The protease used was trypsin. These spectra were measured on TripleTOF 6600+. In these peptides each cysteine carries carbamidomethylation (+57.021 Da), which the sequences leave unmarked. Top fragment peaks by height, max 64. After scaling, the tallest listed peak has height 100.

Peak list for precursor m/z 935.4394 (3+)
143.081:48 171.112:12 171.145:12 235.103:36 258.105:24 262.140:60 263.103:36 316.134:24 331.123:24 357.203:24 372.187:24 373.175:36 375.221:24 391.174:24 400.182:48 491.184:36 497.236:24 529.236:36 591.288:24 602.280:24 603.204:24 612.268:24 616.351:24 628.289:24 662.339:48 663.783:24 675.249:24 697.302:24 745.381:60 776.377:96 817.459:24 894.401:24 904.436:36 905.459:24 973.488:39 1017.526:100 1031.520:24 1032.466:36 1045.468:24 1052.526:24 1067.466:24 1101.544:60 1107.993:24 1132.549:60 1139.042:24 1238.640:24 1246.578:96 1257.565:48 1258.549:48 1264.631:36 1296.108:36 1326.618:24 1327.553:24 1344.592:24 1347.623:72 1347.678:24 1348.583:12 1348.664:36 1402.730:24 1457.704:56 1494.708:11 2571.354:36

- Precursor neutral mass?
  The expression (m/z − 1.00728) × 3 evaluates to 2803.296 Da.

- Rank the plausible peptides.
  AAADAETADKSPESITNDLQNASLEDK [high]

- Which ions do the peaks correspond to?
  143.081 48 b2+
171.112 12 none
171.145 12 none
235.103 36 none
258.105 24 none
262.140 60 y2+
263.103 36 none
316.134 24 none
331.123 24 internal-TND
357.203 24 none
372.187 24 a5+
373.175 36 y3-H2O+
375.221 24 none
391.174 24 none
400.182 48 b5+
491.184 36 none
497.236 24 none
529.236 36 b6+
591.288 24 y5+
602.280 24 none
603.204 24 none
612.268 24 b7-H2O+
616.351 24 none
628.289 24 none
662.339 48 y6+
663.783 24 b14-H2O++
675.249 24 none
697.302 24 none
745.381 60 none
776.377 96 y7+
817.459 24 none
894.401 24 b18++
904.436 36 y8+
905.459 24 none
973.488 39 none
1017.526 100 y9+
1031.520 24 none
1032.466 36 none
1045.468 24 none
1052.526 24 y19++
1067.466 24 none
1101.544 60 none
1107.993 24 none
1132.549 60 y10+
1139.042 24 none
1238.640 24 none
1246.578 96 y11+
1257.565 48 b13+
1258.549 48 none
1264.631 36 none
1296.108 36 y24++
1326.618 24 none
1327.553 24 b14-NH3+
1344.592 24 b14+
1347.623 72 y12+
1347.678 24 none
1348.583 12 none
1348.664 36 none
1402.730 24 none
1457.704 56 b15+
1494.708 11 none
2571.354 36 none

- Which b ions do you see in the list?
  b2, b5, b6, b13, b14, b15 and b18.

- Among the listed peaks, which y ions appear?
  y2, y5, y6, y7, y8, y9, y10, y11, y12, y19 and y24.